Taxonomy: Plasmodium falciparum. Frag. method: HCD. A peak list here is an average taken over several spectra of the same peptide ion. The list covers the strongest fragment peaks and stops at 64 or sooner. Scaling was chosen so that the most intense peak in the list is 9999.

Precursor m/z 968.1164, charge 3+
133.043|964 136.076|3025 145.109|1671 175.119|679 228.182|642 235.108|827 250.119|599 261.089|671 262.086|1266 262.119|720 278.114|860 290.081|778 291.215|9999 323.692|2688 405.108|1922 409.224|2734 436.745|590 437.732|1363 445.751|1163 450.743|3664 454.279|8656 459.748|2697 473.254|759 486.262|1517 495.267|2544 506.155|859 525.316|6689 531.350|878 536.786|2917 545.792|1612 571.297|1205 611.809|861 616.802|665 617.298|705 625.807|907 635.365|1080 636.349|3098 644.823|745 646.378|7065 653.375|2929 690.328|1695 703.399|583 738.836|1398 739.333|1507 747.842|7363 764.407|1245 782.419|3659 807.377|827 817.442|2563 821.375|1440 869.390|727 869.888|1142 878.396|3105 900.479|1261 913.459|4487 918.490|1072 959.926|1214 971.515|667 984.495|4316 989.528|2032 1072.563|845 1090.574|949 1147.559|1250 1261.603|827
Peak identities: y1 = 291.215, y2 = 454.279, y3 = 525.316, y4 = 653.375, y5 = 782.419, y6 = 913.459, y7 = 984.495, y8 = 1147.559, y9 = 1261.603, b2 = 531.350, b3 = 646.378, b3++ = 323.692, b4 = 703.399, b5 = 817.442, b5++ = 409.224, b6 = 918.490, b6++ = 459.748, b7 = 989.528, b7++ = 495.267, b8 = 1090.574, b8++ = 545.792, b9++ = 625.807, b10++ = 690.328, b11++ = 747.842, b12++ = 821.375, b13++ = 878.396, b14++ = 959.926, y4-H2O = 635.365, y4-NH3 = 636.349, y5-H2O = 764.407, b6-H2O = 900.479, b6-H2O++ = 450.743, b7-H2O = 971.515, b7-H2O++ = 486.262, b8-H2O = 1072.563, b8-H2O++ = 536.786, b9-H2O++ = 616.802, b9-NH3++ = 617.298, b11-H2O++ = 738.836, b11-NH3++ = 739.333, b13-H2O++ = 869.390, b13-NH3++ = 869.888, int. YA = 235.108, int. NY-CO = 250.119, int. ME = 261.089, int. TC[Carbamidomethyl] = 262.086, int. FN = 262.119, int. NY = 278.114, int. C[Carbamidomethyl]E = 290.081, int. C[Carbamidomethyl]ED = 405.108, int. TC[Carbamidomethyl]ED = 506.155, imm. C(cam) = 133.043, imm. Y = 136.076, cleaved tag = 145.109
Sequence: [iTRAQ4plex]-K[iTRAQ4plex]NDGNTATC[Carbamidomethyl]EDFNYAMEQAYK[iTRAQ4plex]
Estimated probability: 0.99
Modifications: an iTRAQ 4-plex tag on the N-terminus, an iTRAQ 4-plex tag on K1, carbamidomethylation on C9 and an iTRAQ 4-plex tag on K21
Elemental formula: C115[13C]9H188N31[15N]3O42S2
Calculated mass: 2901.3275 Da
Matched intensity: 93%
Backbone bonds with an ion: 19 of 20
Protein match: Aminopeptidase N (M1AAP, O96935)
Order taken from the database: K1-N2